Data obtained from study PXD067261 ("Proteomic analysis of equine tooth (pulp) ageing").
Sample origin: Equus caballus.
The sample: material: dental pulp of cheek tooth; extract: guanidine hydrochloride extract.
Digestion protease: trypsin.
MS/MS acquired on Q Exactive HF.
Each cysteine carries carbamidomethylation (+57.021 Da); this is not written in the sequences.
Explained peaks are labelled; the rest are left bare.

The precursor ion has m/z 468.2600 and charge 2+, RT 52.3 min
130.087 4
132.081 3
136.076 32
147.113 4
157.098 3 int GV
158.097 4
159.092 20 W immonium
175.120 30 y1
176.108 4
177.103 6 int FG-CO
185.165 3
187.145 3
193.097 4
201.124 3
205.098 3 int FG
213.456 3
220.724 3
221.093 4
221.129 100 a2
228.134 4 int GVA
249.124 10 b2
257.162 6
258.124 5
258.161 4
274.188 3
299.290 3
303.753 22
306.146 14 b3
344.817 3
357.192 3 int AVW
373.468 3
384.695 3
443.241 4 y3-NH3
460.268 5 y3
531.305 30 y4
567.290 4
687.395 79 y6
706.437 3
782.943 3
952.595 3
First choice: TFGVAVWR (fair, 80%) or TFGVAWVR (speculative, 15%)
Observed mass: 934.505 Da